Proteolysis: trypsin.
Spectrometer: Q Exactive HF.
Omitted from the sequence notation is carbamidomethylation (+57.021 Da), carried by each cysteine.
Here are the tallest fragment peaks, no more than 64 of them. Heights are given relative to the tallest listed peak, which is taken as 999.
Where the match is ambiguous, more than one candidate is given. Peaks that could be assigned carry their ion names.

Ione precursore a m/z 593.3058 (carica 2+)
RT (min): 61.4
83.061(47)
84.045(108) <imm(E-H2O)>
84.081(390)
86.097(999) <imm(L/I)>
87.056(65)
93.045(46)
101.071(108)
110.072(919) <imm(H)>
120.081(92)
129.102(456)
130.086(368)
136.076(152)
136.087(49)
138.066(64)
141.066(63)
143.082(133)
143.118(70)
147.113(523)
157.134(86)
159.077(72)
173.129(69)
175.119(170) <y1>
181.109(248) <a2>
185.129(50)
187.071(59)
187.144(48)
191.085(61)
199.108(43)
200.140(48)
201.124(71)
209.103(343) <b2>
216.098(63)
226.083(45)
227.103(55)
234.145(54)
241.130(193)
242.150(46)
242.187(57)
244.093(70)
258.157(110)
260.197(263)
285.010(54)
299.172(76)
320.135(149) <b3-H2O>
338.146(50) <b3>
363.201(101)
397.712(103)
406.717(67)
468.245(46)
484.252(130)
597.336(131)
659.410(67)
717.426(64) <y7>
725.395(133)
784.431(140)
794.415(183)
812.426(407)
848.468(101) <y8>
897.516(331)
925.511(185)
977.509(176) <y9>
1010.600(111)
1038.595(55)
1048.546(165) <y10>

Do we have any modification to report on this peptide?
Nope.

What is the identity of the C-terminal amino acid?
R (arginine).

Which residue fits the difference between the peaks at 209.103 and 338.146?
The spacing comes out at 129.043. That corresponds to glutamate (E), residue mass 129.043.

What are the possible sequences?
HAEMSLASLAR
Confidence in the match: very strong
Probably mixed in: TRPELQSILK/2 at m/z 592.85, with y1 147.113, b2 258.157, y2 260.197, b4 484.252, b5 597.336, b6 725.395, b7 812.426, b8 925.511, b9 1038.595